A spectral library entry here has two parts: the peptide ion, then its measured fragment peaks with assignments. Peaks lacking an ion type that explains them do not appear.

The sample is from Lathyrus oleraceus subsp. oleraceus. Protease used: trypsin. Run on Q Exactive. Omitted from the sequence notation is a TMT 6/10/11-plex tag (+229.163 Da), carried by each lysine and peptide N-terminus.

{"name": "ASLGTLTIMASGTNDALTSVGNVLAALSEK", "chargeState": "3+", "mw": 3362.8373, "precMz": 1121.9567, "Mz": [230.170, 273.213, 376.277, 388.241, 505.320, 558.348, 592.350, 659.392, 705.434, 772.477, 776.472, 847.510, 855.512, 873.530, 968.597, 986.608, 1117.651, 1188.688, 1230.735, 1275.726], "RelativeIntensity": [721, 132, 473, 119, 219, 241, 674, 296, 362, 414, 211, 274, 577, 1000, 281, 383, 413, 267, 359, 210], "assignment": ["cleaved tag", "a1", "y1", "b2", "y2", "b4", "y3", "b5", "y4", "b6", "y5", "y6", "b7-H2O", "b7", "b8-H2O", "b8", "b9", "b10", "y10", "b11"]}
How sure: 0.99